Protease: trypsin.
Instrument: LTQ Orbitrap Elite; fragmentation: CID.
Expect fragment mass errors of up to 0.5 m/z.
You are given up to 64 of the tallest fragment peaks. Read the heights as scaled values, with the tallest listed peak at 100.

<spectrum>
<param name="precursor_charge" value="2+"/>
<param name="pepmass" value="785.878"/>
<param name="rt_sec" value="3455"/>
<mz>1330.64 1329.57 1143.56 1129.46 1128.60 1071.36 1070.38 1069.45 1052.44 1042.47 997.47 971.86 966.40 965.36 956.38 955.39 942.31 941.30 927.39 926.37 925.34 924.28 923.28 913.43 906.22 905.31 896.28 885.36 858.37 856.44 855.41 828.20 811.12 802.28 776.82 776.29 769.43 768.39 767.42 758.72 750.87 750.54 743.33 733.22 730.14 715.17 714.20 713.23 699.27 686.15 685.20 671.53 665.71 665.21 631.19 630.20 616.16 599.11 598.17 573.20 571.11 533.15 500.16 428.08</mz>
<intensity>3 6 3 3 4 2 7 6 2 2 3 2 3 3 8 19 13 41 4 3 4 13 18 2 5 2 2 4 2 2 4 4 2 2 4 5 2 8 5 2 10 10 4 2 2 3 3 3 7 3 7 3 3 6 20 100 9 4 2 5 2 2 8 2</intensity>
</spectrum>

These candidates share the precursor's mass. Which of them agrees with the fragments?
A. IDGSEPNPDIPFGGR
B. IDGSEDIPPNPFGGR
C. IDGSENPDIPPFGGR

The answer is C, IDGSENPDIPPFGGR.

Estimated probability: 0.99
Assignments: 533.15 = y5+, 630.20 = y6+, 743.33 = y7+, 858.37 = y8+, 955.39 = y9+, 1069.45 = y10+, 616.16 = b6+, 713.23 = b7+, 828.20 = b8+, 941.30 = b9+, 1052.44 = y10-NH3+, 598.17 = b6-H2O+, 599.11 = b6-NH3+, 923.28 = b9-H2O+, 685.20 = a7+, 776.82 = prec-H2O++, 631.19 = y6+ M+1, 942.31 = b9+ M+1, 956.38 = y9+ M+1